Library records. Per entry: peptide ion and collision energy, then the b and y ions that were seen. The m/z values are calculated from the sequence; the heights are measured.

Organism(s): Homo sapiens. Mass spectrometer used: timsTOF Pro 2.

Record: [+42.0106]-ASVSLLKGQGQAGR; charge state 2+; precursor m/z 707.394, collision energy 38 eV
300.155 50 [b3];
387.187 33 [b4];
500.271 25 [b5];
801.433 44 [y8];
914.517 100 [y9];
1027.601 45 [y10];
1213.701 20 [y12]

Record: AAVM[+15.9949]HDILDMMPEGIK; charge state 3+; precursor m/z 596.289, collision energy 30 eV
337.681 49 [y6^2+];
491.737 45 [b9^2+];
526.244 81 [b5];
543.314 41 [y5];
622.777 39 [b11^2+];
641.271 22 [b6];
674.354 100 [y6];
754.355 25 [b7];
805.395 27 [y7];
822.893 71 [y14^2+];
867.439 18 [b8];
920.422 10 [y8];
982.466 31 [b9];
1033.506 25 [y9];
1113.507 40 [b10]

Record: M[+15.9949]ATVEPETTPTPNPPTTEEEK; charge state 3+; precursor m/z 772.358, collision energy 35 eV
670.322 100 [y12^2+];
771.370 74 [y14^2+];
1048.997 84 [y19^2+];
1141.537 68 [y10];
1242.585 33 [y11];
1339.638 51 [y12]

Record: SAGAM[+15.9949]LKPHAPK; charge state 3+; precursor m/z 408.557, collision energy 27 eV
244.166 26 [y2];
339.208 6 [y6^2+];
452.262 24 [y4];
533.297 47 [y10^2+];
549.314 76 [y5];
568.816 45 [y11^2+];
675.349 27 [b7];
677.409 100 [y6];
790.493 6 [y7]